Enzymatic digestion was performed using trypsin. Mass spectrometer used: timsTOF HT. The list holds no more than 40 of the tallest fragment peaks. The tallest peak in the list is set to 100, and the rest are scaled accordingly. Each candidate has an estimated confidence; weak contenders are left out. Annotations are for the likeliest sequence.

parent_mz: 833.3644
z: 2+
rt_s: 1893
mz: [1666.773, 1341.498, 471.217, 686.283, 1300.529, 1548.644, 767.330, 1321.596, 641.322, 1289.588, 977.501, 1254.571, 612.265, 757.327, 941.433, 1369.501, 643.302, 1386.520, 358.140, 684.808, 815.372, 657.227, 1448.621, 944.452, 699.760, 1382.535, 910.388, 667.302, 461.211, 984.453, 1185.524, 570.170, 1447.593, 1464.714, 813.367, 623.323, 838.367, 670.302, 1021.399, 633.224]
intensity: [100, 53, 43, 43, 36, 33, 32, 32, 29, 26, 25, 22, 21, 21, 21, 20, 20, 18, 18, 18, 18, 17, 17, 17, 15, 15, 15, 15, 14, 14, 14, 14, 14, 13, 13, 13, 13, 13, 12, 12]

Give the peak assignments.
b3 (358.14) | b4 (471.22) | b6-H2O (623.32) | b6 (641.32) | b8 (813.37) | y8 (910.39) | b9 (941.43) | b11 (1185.52) | b12 (1300.53) | b13 (1447.59) | b14 (1548.64)

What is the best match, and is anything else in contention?
NQDLGLDGQEDDFTV (99%)

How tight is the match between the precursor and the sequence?
Referenced to the computed m/z of 833.3656, the error is -1.4 ppm.

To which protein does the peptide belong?
Serglycin (SRGN, A0A0B8RT48), residues 137 to 151.

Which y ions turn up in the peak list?
y8.

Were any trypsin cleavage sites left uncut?
None were missed.